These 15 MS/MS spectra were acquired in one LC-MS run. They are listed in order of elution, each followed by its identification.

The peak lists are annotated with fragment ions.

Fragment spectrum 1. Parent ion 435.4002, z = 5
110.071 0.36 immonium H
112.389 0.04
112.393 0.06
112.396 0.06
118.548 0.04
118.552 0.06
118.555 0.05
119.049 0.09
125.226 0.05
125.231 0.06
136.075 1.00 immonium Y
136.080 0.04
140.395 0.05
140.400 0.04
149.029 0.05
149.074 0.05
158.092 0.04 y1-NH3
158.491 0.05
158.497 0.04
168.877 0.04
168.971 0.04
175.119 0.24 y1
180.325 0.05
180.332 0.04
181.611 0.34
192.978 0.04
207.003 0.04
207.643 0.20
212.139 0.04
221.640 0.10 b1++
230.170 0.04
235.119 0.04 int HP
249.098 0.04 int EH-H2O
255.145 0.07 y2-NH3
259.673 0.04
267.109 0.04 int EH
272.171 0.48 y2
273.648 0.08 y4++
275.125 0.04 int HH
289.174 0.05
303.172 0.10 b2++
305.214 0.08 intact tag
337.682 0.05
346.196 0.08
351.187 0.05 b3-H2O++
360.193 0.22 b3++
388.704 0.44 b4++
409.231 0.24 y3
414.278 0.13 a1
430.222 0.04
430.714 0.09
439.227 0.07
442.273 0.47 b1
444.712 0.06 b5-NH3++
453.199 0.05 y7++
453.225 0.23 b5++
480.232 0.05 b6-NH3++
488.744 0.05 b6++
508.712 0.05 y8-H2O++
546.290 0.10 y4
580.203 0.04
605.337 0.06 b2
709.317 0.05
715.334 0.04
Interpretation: [+304.2071]-HYNGEAYEDDEHHPR, high, 99%

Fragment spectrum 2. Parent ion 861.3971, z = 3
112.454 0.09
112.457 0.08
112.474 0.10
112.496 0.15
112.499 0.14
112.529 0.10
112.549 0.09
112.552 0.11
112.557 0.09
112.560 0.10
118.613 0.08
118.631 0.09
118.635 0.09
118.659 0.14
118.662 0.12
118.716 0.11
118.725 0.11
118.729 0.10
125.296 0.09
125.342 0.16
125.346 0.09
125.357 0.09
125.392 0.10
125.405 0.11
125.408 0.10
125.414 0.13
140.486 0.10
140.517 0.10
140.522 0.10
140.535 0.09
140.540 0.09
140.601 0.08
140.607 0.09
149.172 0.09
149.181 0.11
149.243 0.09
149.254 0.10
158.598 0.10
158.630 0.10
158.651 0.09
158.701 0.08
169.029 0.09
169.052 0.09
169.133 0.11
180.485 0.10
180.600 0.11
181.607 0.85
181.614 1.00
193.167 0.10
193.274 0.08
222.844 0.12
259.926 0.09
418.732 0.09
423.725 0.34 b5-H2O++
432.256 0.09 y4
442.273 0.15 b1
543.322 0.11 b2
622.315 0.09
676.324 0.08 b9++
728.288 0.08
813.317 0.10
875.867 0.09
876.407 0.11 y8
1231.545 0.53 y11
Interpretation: [+304.2071]-HTYGTMNNQPEEGEEESGLR, fairly high, 90%

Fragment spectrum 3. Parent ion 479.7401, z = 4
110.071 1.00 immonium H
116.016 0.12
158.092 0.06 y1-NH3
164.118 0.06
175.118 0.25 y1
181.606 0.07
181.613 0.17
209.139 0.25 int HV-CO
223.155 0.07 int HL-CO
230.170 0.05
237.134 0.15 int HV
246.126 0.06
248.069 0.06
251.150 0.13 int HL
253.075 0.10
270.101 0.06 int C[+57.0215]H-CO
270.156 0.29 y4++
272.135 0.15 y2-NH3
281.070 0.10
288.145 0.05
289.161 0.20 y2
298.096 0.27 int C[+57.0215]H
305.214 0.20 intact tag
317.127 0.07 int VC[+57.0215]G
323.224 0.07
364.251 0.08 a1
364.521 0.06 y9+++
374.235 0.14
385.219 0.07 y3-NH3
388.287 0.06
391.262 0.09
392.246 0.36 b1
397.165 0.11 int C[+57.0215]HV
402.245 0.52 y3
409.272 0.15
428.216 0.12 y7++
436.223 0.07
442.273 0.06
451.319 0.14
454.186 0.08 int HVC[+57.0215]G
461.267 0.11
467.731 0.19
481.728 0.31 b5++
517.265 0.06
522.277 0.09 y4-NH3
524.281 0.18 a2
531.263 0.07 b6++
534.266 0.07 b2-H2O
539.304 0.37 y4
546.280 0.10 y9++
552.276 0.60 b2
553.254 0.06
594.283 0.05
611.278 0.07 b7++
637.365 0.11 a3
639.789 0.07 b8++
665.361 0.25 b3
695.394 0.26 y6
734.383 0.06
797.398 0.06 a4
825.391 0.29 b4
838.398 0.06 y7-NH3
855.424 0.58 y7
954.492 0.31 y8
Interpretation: [+304.2071]-SC[+57.0215]IC[+57.0215]HVC[+57.0215]GVHLNR, high, 99%

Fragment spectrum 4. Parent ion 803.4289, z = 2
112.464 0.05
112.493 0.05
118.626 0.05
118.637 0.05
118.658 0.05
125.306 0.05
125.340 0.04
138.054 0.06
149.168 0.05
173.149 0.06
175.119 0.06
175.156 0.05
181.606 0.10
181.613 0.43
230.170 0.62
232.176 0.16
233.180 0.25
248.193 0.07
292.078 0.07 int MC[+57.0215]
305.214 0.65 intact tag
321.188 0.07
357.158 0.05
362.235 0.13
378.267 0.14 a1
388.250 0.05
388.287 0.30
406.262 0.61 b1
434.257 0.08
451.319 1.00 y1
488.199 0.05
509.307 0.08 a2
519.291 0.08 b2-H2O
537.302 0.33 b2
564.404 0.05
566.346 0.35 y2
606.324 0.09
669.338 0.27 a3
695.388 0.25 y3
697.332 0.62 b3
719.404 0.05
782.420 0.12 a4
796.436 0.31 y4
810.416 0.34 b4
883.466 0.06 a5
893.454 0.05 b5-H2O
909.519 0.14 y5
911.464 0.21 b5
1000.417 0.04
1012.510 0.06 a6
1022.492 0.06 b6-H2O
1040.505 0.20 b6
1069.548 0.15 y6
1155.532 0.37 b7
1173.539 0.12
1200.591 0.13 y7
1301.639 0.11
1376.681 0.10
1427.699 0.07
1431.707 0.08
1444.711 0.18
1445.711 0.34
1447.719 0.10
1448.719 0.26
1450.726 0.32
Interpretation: [+304.2071]-TMC[+57.0215]LTEDK[+304.2071], high, 99%

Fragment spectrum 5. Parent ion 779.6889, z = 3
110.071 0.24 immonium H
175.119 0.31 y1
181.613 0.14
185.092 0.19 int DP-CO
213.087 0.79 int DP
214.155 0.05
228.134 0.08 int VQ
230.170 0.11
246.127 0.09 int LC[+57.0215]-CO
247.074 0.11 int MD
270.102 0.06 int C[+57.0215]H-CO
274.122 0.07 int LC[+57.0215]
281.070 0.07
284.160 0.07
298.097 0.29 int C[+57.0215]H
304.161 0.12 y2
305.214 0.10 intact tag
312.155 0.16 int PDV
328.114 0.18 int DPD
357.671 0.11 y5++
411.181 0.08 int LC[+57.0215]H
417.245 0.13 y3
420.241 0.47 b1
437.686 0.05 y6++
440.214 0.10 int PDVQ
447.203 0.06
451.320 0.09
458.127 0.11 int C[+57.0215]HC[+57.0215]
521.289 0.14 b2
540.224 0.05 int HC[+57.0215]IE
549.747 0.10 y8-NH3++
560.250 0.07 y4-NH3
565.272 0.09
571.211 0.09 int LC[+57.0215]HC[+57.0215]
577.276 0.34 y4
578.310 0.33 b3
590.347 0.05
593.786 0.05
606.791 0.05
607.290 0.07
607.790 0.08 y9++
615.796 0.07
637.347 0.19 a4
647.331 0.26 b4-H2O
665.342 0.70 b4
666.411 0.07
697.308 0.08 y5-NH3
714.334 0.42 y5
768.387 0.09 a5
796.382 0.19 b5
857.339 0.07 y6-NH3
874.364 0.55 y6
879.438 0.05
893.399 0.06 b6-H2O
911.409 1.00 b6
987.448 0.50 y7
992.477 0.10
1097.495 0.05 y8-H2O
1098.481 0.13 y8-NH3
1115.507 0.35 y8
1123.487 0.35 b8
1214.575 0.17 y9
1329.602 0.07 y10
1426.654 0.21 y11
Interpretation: [+304.2071]-DTGSMDPDVQLC[+57.0215]HC[+57.0215]IER, high, 99%

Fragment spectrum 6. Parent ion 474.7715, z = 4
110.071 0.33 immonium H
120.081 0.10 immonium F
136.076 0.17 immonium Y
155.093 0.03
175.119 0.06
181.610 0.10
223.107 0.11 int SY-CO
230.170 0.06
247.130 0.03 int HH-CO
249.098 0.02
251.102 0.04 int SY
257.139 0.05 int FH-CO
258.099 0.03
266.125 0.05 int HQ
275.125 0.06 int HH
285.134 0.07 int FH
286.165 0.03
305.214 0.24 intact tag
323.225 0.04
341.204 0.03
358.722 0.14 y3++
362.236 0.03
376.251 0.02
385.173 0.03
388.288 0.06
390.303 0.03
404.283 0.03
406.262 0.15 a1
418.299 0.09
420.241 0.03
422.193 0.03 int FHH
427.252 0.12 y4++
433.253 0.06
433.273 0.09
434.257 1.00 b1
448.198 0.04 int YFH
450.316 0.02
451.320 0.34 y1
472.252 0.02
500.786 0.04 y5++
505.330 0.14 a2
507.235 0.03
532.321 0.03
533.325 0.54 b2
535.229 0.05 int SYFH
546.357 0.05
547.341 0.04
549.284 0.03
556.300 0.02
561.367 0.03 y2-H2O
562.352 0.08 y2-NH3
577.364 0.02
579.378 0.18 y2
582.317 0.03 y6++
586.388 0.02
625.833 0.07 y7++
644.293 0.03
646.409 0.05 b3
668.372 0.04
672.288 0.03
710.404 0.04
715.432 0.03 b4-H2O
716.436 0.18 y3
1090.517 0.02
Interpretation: [+304.2071]-EVLSYFHHQK[+304.2071], high, 99%

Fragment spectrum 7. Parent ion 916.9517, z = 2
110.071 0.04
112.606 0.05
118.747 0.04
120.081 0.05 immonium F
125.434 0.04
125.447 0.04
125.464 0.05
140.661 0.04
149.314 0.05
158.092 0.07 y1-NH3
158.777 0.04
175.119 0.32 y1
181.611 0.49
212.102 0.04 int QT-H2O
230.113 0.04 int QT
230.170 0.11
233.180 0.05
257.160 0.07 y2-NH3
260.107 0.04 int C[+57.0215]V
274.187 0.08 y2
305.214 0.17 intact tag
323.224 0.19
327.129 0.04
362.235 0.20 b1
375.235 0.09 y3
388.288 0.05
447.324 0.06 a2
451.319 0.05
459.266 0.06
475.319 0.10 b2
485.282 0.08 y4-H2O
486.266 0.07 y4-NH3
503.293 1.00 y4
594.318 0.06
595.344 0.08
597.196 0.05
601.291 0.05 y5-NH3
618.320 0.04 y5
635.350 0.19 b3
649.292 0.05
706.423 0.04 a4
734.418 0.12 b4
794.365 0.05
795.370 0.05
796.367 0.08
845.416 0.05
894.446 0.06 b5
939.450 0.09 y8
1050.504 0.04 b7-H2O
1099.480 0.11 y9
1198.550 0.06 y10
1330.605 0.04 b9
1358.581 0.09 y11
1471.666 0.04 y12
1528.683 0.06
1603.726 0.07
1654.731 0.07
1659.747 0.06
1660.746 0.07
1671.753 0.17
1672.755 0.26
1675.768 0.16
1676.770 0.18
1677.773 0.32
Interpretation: [+304.2071]-GLC[+57.0215]VC[+57.0215]SSFDQTVR, high, 99%

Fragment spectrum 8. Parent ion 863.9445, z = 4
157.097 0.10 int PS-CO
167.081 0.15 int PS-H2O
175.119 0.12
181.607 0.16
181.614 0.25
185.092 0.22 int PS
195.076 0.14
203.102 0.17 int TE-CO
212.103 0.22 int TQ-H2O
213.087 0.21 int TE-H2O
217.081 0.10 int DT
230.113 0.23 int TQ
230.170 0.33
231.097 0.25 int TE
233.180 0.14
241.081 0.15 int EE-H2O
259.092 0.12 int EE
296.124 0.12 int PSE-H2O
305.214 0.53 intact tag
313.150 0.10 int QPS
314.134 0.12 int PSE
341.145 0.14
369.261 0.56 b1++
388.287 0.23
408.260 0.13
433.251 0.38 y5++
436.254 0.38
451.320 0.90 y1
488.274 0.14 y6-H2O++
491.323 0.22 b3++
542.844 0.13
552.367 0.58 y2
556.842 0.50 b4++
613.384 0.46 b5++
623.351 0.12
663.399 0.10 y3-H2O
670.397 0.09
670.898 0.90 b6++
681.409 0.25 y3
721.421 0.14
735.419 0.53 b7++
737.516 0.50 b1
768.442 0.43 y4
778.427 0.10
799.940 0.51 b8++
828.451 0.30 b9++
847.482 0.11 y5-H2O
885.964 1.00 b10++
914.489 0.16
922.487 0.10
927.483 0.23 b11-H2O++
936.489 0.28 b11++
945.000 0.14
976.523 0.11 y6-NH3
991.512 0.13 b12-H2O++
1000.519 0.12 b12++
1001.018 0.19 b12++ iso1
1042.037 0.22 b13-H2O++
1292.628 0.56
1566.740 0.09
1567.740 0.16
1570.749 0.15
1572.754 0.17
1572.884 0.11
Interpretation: [+304.2071]-K[+304.2071]PFMLDEEGDTQTEETQPSETK[+304.2071], high, 99%

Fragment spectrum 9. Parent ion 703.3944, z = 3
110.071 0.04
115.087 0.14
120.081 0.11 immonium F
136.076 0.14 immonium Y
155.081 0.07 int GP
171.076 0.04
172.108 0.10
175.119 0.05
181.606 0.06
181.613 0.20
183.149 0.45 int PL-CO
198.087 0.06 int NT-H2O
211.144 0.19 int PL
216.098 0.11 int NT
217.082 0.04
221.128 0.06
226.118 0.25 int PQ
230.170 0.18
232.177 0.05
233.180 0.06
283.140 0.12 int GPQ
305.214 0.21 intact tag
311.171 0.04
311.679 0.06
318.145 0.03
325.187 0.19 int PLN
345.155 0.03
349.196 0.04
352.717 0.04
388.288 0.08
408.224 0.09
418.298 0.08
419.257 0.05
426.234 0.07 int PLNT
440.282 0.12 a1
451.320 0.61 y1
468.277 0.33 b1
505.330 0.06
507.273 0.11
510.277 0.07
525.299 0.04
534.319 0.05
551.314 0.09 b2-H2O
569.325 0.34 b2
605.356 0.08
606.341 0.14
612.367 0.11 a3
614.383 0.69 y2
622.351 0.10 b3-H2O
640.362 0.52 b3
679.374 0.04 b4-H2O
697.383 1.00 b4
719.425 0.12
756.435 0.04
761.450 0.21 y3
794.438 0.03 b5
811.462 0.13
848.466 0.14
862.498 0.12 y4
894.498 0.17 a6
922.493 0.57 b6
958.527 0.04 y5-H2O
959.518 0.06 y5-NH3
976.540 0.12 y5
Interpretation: [+304.2071]-YTAGPQPLNTFYK[+304.2071], high, 99%

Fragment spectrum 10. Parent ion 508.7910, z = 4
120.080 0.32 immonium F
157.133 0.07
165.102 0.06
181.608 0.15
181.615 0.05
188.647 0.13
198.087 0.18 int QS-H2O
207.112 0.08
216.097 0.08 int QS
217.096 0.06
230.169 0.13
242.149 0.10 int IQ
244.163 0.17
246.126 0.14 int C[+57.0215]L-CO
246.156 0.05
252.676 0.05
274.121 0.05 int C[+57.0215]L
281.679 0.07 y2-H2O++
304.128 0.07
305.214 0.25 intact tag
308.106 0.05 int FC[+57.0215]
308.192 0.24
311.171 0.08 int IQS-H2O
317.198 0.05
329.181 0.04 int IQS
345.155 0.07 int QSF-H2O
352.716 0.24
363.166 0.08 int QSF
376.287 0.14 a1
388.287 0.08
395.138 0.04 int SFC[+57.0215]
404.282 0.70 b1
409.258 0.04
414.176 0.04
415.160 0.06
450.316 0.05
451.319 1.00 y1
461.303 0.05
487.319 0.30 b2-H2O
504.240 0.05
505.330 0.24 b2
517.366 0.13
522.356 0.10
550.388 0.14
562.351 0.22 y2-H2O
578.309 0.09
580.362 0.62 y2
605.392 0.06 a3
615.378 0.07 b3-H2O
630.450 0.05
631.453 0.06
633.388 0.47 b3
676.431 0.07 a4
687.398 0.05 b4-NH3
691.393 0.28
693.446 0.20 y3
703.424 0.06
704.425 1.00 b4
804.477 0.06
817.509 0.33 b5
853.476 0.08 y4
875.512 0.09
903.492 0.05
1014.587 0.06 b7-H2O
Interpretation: [+304.2071]-VTQAIQSFC[+57.0215]LEK[+304.2071], high, 99%

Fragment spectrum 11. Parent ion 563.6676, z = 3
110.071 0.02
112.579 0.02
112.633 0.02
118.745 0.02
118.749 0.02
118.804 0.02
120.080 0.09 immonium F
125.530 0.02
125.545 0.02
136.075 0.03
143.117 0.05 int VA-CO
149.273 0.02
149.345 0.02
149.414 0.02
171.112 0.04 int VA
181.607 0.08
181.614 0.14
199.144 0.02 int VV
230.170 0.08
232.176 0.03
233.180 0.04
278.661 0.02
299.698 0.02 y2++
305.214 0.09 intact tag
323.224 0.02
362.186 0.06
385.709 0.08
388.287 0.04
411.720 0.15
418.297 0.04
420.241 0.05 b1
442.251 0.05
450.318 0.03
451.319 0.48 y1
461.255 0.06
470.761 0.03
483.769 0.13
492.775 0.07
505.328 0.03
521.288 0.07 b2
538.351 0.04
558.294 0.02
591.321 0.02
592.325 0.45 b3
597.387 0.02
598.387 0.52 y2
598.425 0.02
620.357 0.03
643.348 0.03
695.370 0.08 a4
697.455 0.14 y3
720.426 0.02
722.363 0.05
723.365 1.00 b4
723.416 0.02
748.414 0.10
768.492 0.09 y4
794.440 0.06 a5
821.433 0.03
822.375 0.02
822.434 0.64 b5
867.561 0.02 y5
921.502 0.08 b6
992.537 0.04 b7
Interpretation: [+304.2071]-DTAMVVAVFK[+304.2071], high, 99%

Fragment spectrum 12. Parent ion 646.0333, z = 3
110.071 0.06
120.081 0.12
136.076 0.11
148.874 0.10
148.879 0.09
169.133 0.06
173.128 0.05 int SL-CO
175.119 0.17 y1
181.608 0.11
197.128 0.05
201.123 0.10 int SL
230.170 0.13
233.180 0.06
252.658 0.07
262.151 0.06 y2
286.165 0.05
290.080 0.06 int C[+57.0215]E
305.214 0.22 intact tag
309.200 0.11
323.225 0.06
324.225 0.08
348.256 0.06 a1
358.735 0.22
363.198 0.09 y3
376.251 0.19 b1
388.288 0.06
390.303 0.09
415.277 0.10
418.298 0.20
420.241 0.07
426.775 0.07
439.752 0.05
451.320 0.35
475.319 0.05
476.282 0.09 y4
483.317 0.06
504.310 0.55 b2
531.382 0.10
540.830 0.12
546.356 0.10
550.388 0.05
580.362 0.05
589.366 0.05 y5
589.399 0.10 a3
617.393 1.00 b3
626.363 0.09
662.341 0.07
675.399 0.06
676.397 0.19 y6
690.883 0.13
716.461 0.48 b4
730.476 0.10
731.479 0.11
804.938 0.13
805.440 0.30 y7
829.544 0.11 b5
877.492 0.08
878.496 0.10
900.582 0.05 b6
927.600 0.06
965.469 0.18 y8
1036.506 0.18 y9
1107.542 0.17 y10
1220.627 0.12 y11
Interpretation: [+304.2071]-AQLVLAAC[+57.0215]ESLLTSR, high, 99%

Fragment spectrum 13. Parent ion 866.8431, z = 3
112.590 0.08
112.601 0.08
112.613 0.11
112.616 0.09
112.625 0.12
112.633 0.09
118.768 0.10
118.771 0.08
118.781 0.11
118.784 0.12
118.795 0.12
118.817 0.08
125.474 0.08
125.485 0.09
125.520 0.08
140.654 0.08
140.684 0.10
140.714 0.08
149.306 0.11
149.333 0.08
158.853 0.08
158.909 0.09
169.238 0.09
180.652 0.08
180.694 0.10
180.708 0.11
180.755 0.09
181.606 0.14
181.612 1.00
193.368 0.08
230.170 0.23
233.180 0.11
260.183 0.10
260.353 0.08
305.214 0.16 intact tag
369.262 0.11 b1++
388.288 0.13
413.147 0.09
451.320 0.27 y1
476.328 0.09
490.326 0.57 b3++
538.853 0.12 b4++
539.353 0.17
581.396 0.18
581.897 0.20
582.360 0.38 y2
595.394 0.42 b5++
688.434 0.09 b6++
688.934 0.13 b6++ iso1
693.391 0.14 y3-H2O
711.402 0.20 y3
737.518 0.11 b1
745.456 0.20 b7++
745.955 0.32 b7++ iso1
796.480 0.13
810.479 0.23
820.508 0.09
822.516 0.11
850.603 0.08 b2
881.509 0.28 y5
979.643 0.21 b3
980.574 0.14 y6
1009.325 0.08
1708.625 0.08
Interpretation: [+304.2071]-K[+304.2071]LEPIWNEVGLEMK[+304.2071], high, 99%

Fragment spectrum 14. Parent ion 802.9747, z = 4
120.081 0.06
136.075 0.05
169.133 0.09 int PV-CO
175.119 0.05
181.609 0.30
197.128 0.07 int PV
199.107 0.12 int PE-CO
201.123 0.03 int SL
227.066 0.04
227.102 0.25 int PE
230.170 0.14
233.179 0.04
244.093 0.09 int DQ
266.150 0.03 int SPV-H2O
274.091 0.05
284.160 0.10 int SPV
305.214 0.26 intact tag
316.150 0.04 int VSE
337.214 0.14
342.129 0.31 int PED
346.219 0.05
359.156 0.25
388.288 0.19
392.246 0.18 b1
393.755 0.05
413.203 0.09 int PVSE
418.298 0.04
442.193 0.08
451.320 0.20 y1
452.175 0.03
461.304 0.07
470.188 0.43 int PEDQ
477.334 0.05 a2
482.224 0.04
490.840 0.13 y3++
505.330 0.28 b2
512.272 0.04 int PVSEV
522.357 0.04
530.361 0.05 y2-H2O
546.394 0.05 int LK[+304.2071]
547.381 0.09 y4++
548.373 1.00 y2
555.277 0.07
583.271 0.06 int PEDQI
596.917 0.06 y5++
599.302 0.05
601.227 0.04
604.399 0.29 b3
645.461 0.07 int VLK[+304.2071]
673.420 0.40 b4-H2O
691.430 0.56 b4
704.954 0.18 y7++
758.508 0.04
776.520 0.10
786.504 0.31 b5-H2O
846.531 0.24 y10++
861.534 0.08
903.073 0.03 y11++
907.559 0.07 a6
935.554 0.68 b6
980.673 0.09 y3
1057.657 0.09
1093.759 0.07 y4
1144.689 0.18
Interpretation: [+304.2071]-SIVSLMPEDQISPVSEVLK[+304.2071]PK[+304.2071], high, 99%

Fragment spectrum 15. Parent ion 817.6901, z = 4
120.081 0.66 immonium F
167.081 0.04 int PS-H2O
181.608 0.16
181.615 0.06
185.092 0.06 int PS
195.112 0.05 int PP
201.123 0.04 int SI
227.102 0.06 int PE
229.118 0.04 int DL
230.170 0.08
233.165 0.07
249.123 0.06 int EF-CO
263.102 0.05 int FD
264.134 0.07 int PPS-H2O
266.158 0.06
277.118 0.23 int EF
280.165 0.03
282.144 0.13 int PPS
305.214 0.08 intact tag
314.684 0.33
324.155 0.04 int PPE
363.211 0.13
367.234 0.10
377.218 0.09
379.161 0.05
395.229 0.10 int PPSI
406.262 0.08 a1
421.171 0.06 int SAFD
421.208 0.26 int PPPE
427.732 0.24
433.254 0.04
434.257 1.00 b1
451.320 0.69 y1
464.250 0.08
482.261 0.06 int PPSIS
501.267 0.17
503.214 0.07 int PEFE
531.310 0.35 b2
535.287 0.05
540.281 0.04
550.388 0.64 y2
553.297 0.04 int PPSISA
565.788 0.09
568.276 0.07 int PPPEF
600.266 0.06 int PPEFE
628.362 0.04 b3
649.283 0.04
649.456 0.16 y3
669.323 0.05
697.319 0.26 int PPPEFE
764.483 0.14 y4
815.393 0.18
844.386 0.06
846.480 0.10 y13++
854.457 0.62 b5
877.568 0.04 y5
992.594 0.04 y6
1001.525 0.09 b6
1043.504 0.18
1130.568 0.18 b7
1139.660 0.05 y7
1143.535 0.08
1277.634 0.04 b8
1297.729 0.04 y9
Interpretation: [+304.2071]-EPPPEFEFIADPPSISAFDLDVVK[+304.2071], high, 99%

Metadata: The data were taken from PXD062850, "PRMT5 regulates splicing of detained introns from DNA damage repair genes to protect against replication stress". This sample is of Homo sapiens origin. Sample details: material: Merkel cell carcinoma cells. The sample was digested using trypsin. The instrument was Orbitrap Eclipse, and the fragmentation method was HCD.